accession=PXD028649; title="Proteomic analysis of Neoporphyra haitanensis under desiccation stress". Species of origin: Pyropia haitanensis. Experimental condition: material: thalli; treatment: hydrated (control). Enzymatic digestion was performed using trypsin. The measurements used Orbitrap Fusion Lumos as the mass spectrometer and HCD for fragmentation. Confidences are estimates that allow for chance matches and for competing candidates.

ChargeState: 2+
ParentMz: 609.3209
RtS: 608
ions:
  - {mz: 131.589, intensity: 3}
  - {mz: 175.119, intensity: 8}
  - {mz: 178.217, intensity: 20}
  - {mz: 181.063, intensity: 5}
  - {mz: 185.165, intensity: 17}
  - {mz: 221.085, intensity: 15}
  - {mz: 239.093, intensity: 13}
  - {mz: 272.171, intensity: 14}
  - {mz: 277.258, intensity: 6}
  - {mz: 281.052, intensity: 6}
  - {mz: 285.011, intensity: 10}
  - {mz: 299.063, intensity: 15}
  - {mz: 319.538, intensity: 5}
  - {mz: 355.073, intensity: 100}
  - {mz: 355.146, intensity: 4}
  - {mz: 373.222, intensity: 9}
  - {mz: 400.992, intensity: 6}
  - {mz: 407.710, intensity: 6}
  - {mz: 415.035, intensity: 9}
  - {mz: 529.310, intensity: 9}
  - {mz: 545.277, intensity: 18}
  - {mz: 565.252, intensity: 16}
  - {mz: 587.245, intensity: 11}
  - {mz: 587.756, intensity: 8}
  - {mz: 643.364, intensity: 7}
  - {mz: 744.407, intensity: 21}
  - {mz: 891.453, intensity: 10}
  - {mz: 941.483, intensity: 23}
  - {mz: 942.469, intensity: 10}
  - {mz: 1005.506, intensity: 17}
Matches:
1. IVNM[Oxidation]TNGVTPR (99%)
Modifications: oxidation on M4
Calculated monoisotopic mass: 1216.6234 Da
Precursor error: +3.2 ppm
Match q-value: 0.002
Source protein: Uncharacterized protein (I4F81_011762, A0ACC3CG76)
Position in protein: 507-517
Peak identities:
941.483  y9-CH4SO+
744.407  y7+
185.165  a2+
272.171  y2+
891.453  y8+
529.310  y5+
373.222  y3+
175.119  y1+
643.364  y6+